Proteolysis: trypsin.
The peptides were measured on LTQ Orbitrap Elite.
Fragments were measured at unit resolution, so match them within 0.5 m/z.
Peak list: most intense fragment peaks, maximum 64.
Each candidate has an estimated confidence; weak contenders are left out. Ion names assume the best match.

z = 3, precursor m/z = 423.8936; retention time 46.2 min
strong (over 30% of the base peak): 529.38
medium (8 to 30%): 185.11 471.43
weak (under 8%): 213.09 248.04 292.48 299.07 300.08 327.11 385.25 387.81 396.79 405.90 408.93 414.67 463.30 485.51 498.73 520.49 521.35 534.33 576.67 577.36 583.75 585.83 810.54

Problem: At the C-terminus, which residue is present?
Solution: K, that is, lysine.

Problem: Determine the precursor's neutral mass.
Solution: Evaluating 3 × (m/z − 1.00728) gives 1268.659 Da.

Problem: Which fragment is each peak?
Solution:
- y(8), 810.54
- y(8) 2+, 405.90
- y(10) 2+ +SC[+57.0215], 529.38
- y(11) 2+ +I, 585.83
- b(2) +VI, 213.09
- y(11)-H2O 2+, 576.67
- a(2), 185.11

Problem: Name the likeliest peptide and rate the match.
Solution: VISC[+57.0215]PHLGASTK
ID confidence: 0.99
Other possibilities: none

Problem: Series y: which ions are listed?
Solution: y8, y10 and y11.

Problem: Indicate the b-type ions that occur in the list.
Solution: b2.

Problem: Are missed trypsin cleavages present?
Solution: There are none.

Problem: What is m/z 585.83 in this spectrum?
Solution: m/z: 585.83 | Ion: y(11) 2+ | Description: the last 11 residues (ISCPHLGASTK), charge 2+